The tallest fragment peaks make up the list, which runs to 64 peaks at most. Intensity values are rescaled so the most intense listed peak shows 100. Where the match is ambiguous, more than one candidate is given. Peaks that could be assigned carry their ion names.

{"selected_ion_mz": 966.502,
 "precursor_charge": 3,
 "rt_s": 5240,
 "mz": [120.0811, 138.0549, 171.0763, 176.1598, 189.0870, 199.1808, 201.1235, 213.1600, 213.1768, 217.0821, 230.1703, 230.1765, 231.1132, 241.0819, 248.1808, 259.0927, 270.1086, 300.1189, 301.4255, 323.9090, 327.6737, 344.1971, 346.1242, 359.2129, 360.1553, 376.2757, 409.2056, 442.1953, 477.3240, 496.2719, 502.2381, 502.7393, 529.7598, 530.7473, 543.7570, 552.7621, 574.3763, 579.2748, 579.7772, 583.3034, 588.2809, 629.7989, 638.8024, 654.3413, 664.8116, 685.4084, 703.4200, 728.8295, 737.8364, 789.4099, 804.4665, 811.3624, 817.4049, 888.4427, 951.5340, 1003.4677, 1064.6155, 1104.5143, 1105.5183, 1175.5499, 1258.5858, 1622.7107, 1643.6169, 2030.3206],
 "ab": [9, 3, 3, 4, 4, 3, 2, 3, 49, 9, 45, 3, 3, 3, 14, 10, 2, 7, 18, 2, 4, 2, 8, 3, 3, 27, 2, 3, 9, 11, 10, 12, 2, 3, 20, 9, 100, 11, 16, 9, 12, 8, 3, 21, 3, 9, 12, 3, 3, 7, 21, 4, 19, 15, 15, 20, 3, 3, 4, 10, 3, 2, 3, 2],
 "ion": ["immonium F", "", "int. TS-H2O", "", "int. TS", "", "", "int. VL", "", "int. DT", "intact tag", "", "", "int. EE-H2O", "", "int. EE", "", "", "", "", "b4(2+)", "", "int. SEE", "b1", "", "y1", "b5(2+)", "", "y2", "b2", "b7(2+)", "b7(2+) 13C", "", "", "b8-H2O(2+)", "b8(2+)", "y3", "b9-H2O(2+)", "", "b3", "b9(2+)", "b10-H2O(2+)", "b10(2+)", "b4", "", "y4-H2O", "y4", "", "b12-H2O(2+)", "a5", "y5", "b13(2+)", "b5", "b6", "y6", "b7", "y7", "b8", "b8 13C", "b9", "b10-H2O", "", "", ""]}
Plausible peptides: {"[+229.1629]-EHSAYADTATSEEVLLFTEPTK[+229.1629]": "99%"}
Mods: a TMT 6/10/11-plex tag on the N-terminus and a TMT 6/10/11-plex tag on K22 | Molecular formula: C123[13C]8H203N27[15N]2O44 | Calculated monoisotopic mass: 2896.4748 Da | Bond coverage: 18 of 21 | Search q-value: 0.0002 | Protein: Ribosomal protein S6 kinase delta-1 (Rps6kc1, Q8BLK9)

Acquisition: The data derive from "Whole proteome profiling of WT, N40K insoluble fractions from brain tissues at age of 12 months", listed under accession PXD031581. Organism of origin: Mus musculus. Sample details: run type: fraction series; material: hippocampus; time: 12 months of age; extract: RIPA-insoluble fraction (8 M urea, 2% SDS); tmt mix: wild type and N40K transgenic; fraction: 28. The proteins had been digested by trypsin. Spectra were acquired by HCD fragmentation; the instrument was Q Exactive HF.